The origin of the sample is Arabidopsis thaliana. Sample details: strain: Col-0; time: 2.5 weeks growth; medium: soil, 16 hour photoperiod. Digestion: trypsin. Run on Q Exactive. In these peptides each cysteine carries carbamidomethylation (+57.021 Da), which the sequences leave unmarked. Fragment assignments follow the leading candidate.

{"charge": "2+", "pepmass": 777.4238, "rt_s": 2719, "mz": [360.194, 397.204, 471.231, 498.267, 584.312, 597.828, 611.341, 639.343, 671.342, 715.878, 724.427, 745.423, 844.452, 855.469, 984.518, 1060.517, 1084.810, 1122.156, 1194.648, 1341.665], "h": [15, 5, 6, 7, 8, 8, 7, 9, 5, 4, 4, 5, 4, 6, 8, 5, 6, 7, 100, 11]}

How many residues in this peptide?
Residues: 13.

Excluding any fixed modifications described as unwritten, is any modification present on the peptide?
Yes, the peptide carries oxidation on M3.

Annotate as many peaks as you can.
397.204 (y3 +SYK), 611.341 (y5 +LT), 724.427 (y6 +I), 855.469 (y7 +M), 984.518 (y8 +E), 1194.648 (y10 +PL), 597.828 (y10^2), 1341.665 (y11 +M[Oxidation]), 671.342 (y11^2), 360.194 (b3 +VIM[Oxidation]), 639.343 (y11-CH4SO^2), 745.423 (p-CH4SO^2), 471.231 (PLEM internal), 584.312 (PLEMI internal)

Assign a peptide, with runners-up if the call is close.
VIM[Oxidation]PLEMILTSYK (prob. 99%)

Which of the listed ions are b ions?
b3.